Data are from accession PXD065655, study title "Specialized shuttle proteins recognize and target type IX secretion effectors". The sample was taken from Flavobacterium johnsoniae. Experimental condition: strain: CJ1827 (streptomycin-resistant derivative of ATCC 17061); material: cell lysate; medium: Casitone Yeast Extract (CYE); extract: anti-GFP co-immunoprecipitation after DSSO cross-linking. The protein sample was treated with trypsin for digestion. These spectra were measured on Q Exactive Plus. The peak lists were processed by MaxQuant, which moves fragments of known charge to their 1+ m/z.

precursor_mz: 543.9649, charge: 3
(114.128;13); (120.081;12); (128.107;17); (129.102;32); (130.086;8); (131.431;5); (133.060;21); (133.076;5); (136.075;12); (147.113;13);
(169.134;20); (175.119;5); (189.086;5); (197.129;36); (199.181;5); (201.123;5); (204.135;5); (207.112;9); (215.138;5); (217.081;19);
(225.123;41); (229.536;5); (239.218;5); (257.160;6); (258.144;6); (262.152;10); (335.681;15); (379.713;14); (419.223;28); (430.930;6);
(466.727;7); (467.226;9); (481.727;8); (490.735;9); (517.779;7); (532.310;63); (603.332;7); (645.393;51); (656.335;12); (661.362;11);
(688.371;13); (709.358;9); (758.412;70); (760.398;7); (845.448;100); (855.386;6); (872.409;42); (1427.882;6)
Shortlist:
1. SEIKGENNLIIGSQK | 99%
Modified residues: none
Calculated monoisotopic mass: 1628.8733 Da
Precursor mass error: -0.3 ppm
Share of listed intensity explained: 34%
Backbone bonds with an ion: 7 of 14
Assigned peaks:
(114.128;13) ?; (120.081;12) ?; (128.107;17) ?; (129.102;32) y1-H2O; (130.086;8) y1-NH3; (131.431;5) ?; (133.060;21) ?; (133.076;5) ?; (136.075;12) ?; (147.113;13) y1;
(169.134;20) ?; (175.119;5) ?; (189.086;5) a2; (197.129;36) ?; (199.181;5) ?; (201.123;5) ?; (204.135;5) ?; (207.112;9) ?; (215.138;5) ?; (217.081;19) b2;
(225.123;41) ?; (229.536;5) ?; (239.218;5) ?; (257.160;6) y2-H2O; (258.144;6) b5++; (262.152;10) ?; (335.681;15) ?; (379.713;14) ?; (419.223;28) y4; (430.930;6) ?;
(466.727;7) ?; (467.226;9) ?; (481.727;8) ?; (490.735;9) ?; (517.779;7) ?; (532.310;63) y5; (603.332;7) ?; (645.393;51) y6; (656.335;12) ?; (661.362;11) ?;
(688.371;13) ?; (709.358;9) ?; (758.412;70) ?; (760.398;7) ?; (845.448;100) ?; (855.386;6) b8-NH3; (872.409;42) b8; (1427.882;6) ?